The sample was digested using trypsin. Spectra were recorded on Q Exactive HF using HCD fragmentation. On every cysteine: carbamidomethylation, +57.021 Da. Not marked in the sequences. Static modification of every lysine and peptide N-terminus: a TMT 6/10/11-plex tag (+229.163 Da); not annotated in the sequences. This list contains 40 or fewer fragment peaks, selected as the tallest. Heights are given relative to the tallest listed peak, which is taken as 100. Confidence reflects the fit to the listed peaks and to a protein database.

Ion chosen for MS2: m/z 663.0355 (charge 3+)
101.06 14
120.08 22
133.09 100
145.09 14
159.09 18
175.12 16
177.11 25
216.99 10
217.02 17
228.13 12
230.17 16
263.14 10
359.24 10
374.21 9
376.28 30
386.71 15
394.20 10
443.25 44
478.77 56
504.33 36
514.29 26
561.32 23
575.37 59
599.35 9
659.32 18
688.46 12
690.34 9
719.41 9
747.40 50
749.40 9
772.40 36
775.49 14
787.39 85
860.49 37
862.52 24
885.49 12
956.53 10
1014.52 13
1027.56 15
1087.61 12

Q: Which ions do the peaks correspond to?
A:
120.08: Imm-F
159.09: Imm-W
175.12: y1
230.17: whole tag
359.24: y3
394.20: y7++
561.32: b3
690.34: y6
719.41: a4
747.40: b4
787.39: y7
860.49: b5
1014.52: y9
1087.61: b7

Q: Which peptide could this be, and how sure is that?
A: SPFWILNIPSEDIAR (confidence 0.99)
Probably mixed in: DDGAAILAAVSSIAQK (3+, m/z 663.39): y1 376.28, y2 504.33, y3 575.37, b5 659.32, y4 688.46, b6 772.40, y5 775.49, y6 862.52, b7 885.49, b8 956.53, b9 1027.56